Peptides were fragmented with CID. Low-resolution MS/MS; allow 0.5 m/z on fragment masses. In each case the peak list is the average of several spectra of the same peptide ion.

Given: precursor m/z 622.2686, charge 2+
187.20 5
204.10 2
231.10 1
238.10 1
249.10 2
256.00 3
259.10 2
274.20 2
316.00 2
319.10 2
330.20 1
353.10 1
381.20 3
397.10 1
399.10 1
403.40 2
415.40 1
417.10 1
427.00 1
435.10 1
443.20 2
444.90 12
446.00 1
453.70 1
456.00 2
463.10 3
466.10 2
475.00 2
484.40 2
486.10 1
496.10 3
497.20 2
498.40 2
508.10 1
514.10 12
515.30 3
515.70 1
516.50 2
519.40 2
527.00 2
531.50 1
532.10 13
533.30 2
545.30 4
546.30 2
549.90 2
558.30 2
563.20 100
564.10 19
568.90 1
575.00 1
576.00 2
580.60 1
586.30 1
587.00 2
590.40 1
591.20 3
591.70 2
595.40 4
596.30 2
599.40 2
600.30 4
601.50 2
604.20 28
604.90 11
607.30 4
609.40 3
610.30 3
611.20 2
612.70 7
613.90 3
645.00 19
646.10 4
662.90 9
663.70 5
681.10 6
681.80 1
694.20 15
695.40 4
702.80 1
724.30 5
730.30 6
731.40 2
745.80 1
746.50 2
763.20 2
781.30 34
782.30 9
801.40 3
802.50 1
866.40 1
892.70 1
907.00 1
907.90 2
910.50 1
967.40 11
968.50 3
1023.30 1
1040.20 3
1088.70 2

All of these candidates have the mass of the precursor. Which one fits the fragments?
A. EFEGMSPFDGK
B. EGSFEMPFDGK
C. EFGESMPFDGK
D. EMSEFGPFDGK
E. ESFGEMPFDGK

EFGESMPFDGK (C).

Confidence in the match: 0.99
Ions assigned: 204.10: y(2), 259.10: b(2)-H2O, 319.10: y(3), 463.10: b(4), 532.10: b(5)-H2O, 545.30: y(5)-H2O, 546.30: y(5)-H2O iso1, 563.20: y(5), 564.10: y(5) iso1, 681.10: b(6), 694.20: y(6), 763.20: y(7)-H2O, 781.30: y(7), 782.30: y(7) iso1, 967.40: y(9), 968.50: y(9) iso1, 1040.20: b(9)